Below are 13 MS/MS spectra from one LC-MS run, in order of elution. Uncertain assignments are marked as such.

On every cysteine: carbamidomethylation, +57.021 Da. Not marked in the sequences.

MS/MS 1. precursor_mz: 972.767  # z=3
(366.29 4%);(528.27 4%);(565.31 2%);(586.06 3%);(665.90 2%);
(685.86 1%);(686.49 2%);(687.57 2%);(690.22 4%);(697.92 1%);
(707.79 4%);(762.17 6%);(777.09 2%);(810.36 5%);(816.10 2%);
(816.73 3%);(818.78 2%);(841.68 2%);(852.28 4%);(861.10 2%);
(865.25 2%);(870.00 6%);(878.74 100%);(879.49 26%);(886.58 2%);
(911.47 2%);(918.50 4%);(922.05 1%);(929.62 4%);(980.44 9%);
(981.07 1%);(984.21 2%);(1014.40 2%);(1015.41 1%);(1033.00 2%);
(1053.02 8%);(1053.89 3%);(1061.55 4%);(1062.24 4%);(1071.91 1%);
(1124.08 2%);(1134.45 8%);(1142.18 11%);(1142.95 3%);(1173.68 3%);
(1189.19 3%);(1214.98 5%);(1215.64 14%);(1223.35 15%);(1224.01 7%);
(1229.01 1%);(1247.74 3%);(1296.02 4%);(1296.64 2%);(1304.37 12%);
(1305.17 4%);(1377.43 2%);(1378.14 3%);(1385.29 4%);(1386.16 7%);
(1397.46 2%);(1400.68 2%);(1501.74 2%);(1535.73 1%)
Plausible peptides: unassigned

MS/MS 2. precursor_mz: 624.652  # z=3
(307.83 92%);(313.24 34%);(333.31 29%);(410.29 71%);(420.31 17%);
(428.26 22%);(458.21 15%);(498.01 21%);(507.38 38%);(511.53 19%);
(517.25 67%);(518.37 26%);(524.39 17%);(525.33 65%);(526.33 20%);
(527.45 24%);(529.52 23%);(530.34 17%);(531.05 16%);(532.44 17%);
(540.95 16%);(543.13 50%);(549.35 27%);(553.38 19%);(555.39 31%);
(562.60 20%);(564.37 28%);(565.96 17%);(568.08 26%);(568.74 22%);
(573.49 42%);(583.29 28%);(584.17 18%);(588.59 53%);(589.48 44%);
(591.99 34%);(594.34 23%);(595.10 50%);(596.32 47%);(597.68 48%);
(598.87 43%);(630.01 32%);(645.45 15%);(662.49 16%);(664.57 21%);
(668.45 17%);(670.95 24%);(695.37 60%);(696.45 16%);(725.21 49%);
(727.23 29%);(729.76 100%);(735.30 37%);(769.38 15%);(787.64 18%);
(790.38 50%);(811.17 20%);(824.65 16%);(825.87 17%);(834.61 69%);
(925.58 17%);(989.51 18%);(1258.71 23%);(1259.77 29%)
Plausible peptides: unassigned

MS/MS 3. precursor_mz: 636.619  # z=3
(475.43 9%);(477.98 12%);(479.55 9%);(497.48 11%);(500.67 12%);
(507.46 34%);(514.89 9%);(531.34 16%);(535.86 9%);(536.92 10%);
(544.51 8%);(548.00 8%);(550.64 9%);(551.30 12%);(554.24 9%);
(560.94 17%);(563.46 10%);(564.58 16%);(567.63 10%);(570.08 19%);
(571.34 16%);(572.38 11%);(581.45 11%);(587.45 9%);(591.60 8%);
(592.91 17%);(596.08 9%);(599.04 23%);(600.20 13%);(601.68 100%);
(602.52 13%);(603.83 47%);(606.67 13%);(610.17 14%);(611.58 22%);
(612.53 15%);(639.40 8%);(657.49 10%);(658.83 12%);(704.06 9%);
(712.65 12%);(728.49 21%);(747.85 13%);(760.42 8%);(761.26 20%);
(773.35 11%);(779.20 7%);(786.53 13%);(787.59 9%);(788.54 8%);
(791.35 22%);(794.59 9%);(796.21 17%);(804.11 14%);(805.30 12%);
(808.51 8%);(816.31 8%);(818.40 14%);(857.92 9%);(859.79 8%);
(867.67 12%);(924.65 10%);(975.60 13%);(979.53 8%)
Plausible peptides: no confident match

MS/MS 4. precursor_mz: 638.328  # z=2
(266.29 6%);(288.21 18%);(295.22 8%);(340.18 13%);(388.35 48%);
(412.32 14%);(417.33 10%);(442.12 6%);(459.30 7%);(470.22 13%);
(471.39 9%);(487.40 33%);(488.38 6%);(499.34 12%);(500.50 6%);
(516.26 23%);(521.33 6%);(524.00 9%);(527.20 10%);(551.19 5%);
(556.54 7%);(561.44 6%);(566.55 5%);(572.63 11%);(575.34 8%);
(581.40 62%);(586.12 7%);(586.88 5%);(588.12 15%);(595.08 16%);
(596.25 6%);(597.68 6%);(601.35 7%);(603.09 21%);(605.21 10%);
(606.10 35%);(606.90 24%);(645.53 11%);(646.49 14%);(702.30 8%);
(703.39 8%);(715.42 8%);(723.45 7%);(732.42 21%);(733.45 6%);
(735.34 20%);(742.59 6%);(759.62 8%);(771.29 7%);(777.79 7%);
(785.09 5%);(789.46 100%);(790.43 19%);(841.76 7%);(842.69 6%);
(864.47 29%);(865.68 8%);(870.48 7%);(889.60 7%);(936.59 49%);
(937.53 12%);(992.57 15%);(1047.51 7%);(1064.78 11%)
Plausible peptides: {"GGPFKGEWEIR": "confident, 98%"}
Peak annotations: 288.21 [y2], 417.33 [y3], 732.42 [y5], 789.46 [y6], 1064.78 [y8], 581.40 [y9 2+], 487.40 [b5], 715.42 [y5-NH3], 771.29 [y6-H2O], 1047.51 [y8-NH3], 470.22 [b5-NH3], 527.20 [b6-NH3], 488.38 [b5 isotope], 733.45 [y5 isotope], 790.43 [y6 isotope]

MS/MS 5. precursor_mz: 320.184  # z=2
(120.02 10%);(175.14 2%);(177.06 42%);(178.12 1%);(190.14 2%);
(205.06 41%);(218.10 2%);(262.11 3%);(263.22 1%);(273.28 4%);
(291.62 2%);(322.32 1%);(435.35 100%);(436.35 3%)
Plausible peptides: unidentified

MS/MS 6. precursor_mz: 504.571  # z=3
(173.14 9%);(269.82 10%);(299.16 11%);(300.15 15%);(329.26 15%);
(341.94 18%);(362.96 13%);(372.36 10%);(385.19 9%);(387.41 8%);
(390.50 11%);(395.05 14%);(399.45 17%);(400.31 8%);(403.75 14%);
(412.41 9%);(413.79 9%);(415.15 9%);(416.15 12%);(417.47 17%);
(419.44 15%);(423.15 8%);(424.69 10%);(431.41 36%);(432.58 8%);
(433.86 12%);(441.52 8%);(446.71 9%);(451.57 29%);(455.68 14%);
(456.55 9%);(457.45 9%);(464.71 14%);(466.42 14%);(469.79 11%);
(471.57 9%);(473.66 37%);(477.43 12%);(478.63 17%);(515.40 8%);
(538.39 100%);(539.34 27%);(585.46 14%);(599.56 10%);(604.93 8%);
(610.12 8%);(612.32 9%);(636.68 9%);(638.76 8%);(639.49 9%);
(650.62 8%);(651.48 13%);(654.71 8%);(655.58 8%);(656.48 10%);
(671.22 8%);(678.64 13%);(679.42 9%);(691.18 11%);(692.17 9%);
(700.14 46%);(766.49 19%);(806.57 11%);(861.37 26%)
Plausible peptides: {"ICHSTM[+15.9949]DLPFFK": "likely, 80%", "another sequence or form": "unlikely, 20%"}
Peak annotations: 538.39 [y4], 651.48 [y5], 766.49 [y6], 700.14 [y11 2+], 300.15 [b5 2+], 861.37 [b7], 431.41 [b7 2+], 610.12 [b10 2+], 539.34 [y4 isotope]

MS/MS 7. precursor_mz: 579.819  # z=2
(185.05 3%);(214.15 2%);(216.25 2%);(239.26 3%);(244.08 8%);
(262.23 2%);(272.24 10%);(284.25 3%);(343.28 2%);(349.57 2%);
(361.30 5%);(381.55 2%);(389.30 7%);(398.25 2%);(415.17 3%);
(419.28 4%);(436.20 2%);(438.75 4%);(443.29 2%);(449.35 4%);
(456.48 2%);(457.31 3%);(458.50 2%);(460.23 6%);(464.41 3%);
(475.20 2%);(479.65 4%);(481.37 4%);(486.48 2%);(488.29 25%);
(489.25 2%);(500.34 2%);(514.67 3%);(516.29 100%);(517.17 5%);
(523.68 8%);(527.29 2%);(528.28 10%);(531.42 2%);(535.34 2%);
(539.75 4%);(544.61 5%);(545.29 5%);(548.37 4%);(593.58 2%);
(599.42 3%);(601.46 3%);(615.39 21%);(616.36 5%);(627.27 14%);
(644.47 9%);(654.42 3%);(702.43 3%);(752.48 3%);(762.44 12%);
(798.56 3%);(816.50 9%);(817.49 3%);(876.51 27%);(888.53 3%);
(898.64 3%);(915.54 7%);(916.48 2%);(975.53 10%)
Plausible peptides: {"GWVNTLVGGQK": "likely, 75%", "another sequence or form": "unlikely, 25%"}
Peak annotations: 389.30 [y4], 488.29 [y5], 601.46 [y6], 702.43 [y7], 816.50 [y8], 915.54 [y9], 244.08 [b2], 343.28 [b3], 457.31 [b4], 654.42 [b6-NH3], 752.48 [b7-H2O], 489.25 [y5 isotope], 817.49 [y8 isotope], 916.48 [y9 isotope]

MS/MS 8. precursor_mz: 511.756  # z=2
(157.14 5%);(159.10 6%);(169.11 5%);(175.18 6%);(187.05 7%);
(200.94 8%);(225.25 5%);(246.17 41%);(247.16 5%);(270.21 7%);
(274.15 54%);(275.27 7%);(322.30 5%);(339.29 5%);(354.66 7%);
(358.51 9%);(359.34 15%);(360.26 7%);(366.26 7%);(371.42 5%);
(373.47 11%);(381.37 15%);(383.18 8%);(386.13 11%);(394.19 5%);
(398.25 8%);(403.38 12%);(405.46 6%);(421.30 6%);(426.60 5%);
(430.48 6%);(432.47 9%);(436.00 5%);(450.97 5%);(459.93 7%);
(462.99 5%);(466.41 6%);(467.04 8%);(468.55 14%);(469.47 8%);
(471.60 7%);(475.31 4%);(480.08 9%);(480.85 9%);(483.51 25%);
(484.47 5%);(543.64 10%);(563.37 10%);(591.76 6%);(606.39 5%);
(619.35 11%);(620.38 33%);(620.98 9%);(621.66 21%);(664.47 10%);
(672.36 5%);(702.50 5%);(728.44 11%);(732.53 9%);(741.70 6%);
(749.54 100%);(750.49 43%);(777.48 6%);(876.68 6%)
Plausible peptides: {"SWENFLAR": "likely, 80%", "another sequence or form": "unlikely, 20%"}
Peak annotations: 175.18 [y1], 359.34 [y3], 620.38 [y5], 749.54 [y6], 468.55 [y7 2+], 274.15 [b2], 403.38 [b3], 664.47 [b5], 777.48 [b6], 157.14 [y1-H2O], 732.53 [y6-NH3], 246.17 [y2 or a2], 159.10 [immonium W], 750.49 [y6 isotope]

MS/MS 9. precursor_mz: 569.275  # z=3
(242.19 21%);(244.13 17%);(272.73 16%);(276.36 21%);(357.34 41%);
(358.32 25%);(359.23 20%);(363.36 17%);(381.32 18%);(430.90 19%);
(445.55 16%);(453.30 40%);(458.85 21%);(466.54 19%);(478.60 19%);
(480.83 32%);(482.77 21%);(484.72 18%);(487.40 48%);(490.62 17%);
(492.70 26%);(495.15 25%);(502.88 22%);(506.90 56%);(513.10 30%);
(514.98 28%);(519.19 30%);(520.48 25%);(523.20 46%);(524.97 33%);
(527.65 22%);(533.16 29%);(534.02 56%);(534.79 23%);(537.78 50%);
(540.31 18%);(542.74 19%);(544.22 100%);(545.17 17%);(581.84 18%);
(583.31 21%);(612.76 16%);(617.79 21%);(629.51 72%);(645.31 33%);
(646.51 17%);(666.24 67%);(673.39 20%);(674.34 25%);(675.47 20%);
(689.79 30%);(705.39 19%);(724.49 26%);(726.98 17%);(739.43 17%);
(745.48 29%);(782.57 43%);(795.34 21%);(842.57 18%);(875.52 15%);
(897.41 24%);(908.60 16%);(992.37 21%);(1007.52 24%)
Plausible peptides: none found

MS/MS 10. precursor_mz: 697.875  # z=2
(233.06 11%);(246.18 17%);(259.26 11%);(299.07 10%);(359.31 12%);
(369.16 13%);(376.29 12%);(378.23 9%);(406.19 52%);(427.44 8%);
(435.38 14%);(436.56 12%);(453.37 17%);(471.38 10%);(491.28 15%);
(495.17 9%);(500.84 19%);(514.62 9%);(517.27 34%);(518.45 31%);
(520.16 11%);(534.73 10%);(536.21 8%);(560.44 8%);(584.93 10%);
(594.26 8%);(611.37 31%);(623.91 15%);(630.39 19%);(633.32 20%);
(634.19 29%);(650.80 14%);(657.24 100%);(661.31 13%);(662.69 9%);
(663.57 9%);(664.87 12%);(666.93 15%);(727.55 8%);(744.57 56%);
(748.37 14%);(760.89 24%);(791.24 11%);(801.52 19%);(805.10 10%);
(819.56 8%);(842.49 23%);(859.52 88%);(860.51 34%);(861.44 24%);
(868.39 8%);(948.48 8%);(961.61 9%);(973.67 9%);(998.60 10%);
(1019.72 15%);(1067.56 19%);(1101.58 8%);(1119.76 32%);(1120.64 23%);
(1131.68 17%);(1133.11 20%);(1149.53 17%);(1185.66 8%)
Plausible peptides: {"QM[+15.9949]FIDNISAIVK": "probable, 85%", "another sequence or form": "unlikely, 15%"}
Peak annotations: 246.18 [y2], 359.31 [y3], 517.27 [y5], 630.39 [y6], 744.57 [y7], 859.52 [y8], 1119.76 [y10], 560.44 [y10 2+], 536.21 [b4], 1149.53 [b10], 727.55 [y7-NH3], 842.49 [y8-NH3], 1101.58 [y10-H2O], 406.19 [b3-NH3], 633.32 [b5-H2O], 748.37 [b6-NH3], 948.48 [b8-NH3], 860.51 [y8 isotope], 1120.64 [y10 isotope]

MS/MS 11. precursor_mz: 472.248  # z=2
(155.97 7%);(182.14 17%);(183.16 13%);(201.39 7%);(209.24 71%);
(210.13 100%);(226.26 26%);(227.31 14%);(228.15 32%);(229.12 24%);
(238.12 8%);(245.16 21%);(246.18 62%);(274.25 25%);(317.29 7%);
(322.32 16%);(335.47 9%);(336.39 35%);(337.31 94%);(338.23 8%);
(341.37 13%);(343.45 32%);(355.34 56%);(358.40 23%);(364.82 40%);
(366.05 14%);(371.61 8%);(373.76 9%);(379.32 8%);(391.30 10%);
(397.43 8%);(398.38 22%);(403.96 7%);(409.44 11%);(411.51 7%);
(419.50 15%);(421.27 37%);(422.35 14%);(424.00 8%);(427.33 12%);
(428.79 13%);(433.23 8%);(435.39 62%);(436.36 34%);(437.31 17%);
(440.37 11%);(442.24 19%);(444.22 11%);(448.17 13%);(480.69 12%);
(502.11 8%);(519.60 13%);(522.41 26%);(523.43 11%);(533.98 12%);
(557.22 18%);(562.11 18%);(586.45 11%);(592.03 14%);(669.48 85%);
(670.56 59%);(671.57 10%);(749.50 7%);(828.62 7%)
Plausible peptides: {"CLFSLFR isolated at M+1": "unlikely, 30%", "another sequence or form": "likely, 70%"}
Peak annotations: 322.32 [y2], 435.39 [y3], 522.41 [y4], 669.48 [y5], 335.47 [y5 2+], 274.25 [b2], 421.27 [b3], 246.18 [a2], 422.35 [b3 isotope], 523.43 [y4 isotope]

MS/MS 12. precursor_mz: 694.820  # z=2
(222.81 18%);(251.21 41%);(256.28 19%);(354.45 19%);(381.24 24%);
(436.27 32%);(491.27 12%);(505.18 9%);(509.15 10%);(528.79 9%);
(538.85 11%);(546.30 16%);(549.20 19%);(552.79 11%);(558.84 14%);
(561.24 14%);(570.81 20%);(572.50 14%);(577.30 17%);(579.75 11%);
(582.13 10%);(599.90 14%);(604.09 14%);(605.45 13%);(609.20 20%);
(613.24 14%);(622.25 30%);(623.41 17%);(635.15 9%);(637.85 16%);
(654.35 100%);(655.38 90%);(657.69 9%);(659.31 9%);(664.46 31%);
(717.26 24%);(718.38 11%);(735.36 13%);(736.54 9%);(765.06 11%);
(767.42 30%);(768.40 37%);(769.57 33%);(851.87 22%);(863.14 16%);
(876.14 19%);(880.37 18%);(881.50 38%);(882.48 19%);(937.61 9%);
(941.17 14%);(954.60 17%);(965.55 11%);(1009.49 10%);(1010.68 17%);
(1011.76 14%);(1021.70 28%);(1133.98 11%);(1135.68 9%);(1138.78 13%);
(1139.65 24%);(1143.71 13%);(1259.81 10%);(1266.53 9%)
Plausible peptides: none found

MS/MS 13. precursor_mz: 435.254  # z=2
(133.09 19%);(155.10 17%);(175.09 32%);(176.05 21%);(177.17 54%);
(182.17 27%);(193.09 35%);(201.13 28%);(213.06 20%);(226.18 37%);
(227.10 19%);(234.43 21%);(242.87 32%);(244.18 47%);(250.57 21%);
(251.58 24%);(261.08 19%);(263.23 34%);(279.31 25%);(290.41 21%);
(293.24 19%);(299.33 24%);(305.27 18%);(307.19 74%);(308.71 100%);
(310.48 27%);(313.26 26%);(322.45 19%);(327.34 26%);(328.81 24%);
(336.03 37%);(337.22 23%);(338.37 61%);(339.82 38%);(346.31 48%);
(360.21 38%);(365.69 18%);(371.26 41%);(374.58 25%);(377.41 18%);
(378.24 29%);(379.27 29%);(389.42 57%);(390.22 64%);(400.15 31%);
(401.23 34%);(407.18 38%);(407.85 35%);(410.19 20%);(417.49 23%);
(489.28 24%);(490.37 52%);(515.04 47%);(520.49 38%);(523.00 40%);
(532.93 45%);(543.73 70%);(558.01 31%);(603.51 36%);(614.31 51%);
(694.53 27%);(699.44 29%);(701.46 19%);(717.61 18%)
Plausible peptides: no reliable match

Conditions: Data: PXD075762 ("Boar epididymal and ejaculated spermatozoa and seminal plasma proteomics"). The specimen is from Sus scrofa domesticus. SDS protein extraction, SDS-PAGE (4-20%) cut into 20 bands, in-gel digestion, C18 zip-tip cleanup; nanoLC (PepMap C18 50 cm, 90 min gradient) on LTQ Orbitrap Velos, positive DDA top-20 CID. Recorded for this sample: strain: Pietrain; material: ejaculated spermatozoa; health: mature fertile; fraction: gel band 3; extract: SDS extraction, SDS-PAGE in-gel tryptic digest. Protease: trypsin. Measured on LTQ Orbitrap Velos (CID). Expect fragment mass errors of up to 0.5 m/z.